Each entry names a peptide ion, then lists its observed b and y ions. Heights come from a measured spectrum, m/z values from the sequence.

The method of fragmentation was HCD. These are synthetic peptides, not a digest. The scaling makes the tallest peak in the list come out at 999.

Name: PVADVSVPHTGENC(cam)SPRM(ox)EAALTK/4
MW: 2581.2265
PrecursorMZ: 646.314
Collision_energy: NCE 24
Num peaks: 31
147.113 38 y1
197.128 430 b2
248.160 43 y2
268.166 104 b3
383.193 98 b4
451.740 84 b9++
482.261 51 b5
502.264 38 b10++
569.293 28 b6
606.614 16 y16+++
638.965 401 y17+++
668.361 26 b7
671.988 23 y18+++
693.979 12 b19+++
697.332 19 y12++
700.998 92 y19+++
717.658 12 b20+++
734.021 107 y20+++
741.337 46 b21+++
761.853 8 y13++
772.363 161 y21+++
779.032 17 b22+++
790.364 143 y14++
796.042 999 y22+++
812.714 13 b23+++
829.065 181 y23+++
840.888 116 y15++
909.417 24 y16++
957.943 213 y17++
1007.478 10 y18++
1111.502 9 b21++

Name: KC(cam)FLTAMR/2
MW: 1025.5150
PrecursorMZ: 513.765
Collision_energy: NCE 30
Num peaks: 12
175.119 163 y1
289.133 129 b2
306.159 15 y2
377.197 59 y3
436.201 14 b3
449.717 31 y7++
478.244 212 y4
549.285 10 b4
591.328 263 y5
721.370 33 b6
738.397 739 y6
898.427 999 y7

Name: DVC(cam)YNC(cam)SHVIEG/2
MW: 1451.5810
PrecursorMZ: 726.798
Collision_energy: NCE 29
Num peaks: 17
205.082 219 y2
215.103 999 b2
318.166 171 y3
375.133 797 b3
518.684 103 b8++
538.197 110 b4
554.293 170 y5
568.218 133 b9++
619.750 221 y10++
641.325 140 y6
801.356 180 y7
915.399 511 y8
1036.361 174 b8
1078.462 550 y9
1135.430 425 b9
1238.493 450 y10
1248.514 238 b10

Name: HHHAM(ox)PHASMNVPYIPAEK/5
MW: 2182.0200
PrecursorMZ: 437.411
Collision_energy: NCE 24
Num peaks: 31
147.113 49 y1
222.626 212 y4++
242.114 5 b4++
275.125 93 b2
276.155 96 y2
279.168 22 y5++
288.794 4 b7+++
315.632 5 b5++
341.484 37 b9+++
347.193 100 y3
385.164 20 b10+++
409.226 101 y7++
412.184 8 b3
423.178 275 b11+++
432.688 21 b7++
444.245 999 y4
456.201 97 b12+++
468.206 22 b8++
483.221 9 b4
488.552 31 b13+++
511.722 53 b9++
557.329 93 y5
577.243 65 b10++
630.257 19 b5
634.264 837 b11++
683.798 796 b12++
720.393 56 y6
732.325 5 b13++
813.856 17 b14++
817.445 62 y7
864.368 6 b7